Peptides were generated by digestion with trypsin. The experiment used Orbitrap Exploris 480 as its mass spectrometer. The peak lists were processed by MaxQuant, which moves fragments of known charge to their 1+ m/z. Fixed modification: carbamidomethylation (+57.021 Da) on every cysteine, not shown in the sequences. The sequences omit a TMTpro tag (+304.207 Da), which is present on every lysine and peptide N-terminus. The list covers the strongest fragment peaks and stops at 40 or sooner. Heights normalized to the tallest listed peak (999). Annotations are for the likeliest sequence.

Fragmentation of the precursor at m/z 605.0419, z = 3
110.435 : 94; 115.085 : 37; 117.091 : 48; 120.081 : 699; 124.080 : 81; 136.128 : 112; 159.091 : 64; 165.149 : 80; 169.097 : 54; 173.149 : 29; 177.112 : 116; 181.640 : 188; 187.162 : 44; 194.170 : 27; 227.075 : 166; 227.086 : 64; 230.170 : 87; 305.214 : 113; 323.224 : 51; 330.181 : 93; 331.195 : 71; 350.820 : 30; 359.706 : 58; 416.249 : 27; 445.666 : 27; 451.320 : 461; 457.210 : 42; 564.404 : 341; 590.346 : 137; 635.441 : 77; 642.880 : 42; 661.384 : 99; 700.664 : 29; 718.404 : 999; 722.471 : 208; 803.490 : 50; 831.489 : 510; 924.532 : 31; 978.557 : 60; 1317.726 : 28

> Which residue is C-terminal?
It is lysine (K).

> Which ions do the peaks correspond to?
{"451.320": "y1 +K", "564.404": "y2 +L", "635.441": "y3 +A", "722.471": "y4 +S", "590.346": "b3 +ADV", "661.384": "b4 +A", "718.404": "b5 +G", "831.489": "b6 +I", "978.557": "b7 +F", "803.490": "a6", "120.081": "Imm-F", "305.214": "intact tag"}

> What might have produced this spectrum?
* ADVAGIFLSALK (confidence 99%)

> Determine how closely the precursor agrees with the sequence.
That is an error of +1.8 ppm, since the calculated m/z is 605.0408.